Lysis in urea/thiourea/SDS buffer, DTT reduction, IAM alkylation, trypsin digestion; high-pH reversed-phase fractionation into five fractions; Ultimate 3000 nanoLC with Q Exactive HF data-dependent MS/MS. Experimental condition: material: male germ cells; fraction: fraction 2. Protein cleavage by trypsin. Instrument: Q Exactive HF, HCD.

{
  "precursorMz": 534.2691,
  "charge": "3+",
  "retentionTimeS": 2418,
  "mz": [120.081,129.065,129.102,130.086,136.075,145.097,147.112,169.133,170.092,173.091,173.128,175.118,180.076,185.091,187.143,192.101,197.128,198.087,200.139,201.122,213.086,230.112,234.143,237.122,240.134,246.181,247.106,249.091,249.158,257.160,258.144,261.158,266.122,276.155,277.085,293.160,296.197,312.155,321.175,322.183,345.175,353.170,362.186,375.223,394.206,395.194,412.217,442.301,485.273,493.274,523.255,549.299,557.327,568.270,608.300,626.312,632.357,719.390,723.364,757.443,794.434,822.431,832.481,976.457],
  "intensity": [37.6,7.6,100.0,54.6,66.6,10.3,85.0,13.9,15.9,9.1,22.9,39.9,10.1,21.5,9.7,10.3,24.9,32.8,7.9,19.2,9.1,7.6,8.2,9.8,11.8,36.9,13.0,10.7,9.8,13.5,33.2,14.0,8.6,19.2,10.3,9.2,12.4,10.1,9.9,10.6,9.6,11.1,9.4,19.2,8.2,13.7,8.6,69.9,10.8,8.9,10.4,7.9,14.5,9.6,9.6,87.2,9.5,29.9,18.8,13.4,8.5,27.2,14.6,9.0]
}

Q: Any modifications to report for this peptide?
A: Yes. Modification list: oxidation on M1.

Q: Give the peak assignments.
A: 147.112 y(1) +K | 276.155 y(2) +E | 375.223 y(3) +V | 632.357 y(6) +SAV | 719.390 y(7) +S | 832.481 y(8) +L | 485.273 y(9) 2+ +H | 549.299 y(11) 2+ +GA | 277.085 b(2) +M[Oxidation]E | 129.102 y(1)-H2O | 130.086 y(1)-NH3 | 258.144 y(2)-H2O | 213.086 b(2)-CH4SO | 568.270 b(6)-CH4SO | 249.091 a(2) | 266.122 internal-GAH | 345.175 internal-SSAV

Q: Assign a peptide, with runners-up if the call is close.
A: M[Oxidation]ENIGAHLSSAVVEK
Est. probability: 99%